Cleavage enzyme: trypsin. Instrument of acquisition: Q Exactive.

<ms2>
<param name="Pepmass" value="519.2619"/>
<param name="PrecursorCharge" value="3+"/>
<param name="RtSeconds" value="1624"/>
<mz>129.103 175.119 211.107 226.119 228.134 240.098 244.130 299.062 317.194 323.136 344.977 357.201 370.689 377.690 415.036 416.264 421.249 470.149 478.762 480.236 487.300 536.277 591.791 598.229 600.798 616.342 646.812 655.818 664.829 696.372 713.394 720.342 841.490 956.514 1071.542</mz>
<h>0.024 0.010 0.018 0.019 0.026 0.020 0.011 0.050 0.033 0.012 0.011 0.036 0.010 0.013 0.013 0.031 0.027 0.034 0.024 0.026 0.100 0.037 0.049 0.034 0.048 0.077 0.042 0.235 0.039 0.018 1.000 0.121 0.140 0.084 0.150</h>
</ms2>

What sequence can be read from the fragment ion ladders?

A neutral mass of 1554.764 Da follows from the precursor at m/z 519.2619 with charge 3+.

y series | from C-terminus | start H2O + H+ (19.018):
y1 175.119: +156.101 = R
y3 317.194: +142.075 = a gap consistent with A + A
y4 416.264: +99.070 = V
y5 487.300: +71.036 = A
y6 616.342: +129.042 = E
y7 713.394: +97.052 = P
y8 841.490: +128.096 = K
y9 956.514: +115.024 = D
y10 1071.542: +115.028 = D
The last y ion falls 484.23 short of MH+, which corresponds to an unread stretch

The steps fix {484.23}DDKPEAV{142.075}R, where a mass stands for residues that they leave open.

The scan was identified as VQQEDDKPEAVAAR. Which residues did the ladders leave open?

VQQE weighs 484.228, for the gap of 484.23.
AA weighs 142.074, for the gap of 142.075.
Calculated mass 1554.764 Da; observed 1554.764 Da.

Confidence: 99%
Annotated peaks: 713.39 y7, 655.82 b12^2+, 1071.54 y10, 841.49 y8, 720.34 y13-17^2+, 487.30 y5, 956.51 y9, 616.34 y6, 591.79 y11-18^2+, 600.80 y11^2+, 646.81 b12-18^2+, 664.83 y12^2+, 536.28 y10^2+, 357.20 y7^2+, 317.19 y3, 416.26 y4, 421.25 y8^2+, 228.13 b2, 478.76 y9^2+, 696.37 y7-17, 211.11 b2-17, 244.13 int DK, 175.12 y1